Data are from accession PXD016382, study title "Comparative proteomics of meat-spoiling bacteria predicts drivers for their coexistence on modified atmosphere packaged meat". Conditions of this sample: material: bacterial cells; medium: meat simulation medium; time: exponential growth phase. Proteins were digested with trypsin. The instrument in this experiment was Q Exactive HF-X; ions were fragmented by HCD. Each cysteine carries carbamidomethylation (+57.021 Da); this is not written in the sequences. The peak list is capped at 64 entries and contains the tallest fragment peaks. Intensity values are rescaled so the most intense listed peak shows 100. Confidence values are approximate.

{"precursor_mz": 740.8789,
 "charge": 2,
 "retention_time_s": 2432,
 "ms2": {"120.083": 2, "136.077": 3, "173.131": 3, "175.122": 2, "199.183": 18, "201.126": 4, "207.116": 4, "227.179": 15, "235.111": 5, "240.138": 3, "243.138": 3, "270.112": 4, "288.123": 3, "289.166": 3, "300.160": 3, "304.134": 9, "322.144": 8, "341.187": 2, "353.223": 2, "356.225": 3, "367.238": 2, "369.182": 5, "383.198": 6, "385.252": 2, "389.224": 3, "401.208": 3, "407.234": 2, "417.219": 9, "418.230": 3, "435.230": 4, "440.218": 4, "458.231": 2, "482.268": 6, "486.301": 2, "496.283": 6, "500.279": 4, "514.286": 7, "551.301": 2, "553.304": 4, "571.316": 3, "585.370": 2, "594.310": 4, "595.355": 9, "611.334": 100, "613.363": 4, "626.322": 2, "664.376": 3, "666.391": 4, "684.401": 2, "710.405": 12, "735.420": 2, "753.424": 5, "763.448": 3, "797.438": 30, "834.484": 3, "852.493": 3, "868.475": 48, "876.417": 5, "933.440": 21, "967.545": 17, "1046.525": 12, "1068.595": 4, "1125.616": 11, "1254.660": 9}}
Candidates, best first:
  AYSIIGGGDSAAAAEK [probable]
Precursor error: +15.3 ppm | Matched intensity: 17% | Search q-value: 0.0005 | Source protein: Phosphoglycerate kinase (pgk, A0A1D2KJJ8) | Protein positions: 343-358 | Organism: Brochothrix thermosphacta | Observed mass: 1479.743 Da | Order taken from the database: A1-Y2, G7-K16
Explained peaks:
m/z 876.417: y10
m/z 933.440: y11 +G
m/z 1046.525: y12 +I
m/z 235.111: b2 +AY
m/z 322.144: b3 +S
m/z 435.230: b4 +I
m/z 401.208: y4-NH3
m/z 304.134: b3-H2O
m/z 417.219: b4-H2O
m/z 207.116: a2
m/z 407.234: a4
m/z 136.077: Imm-Y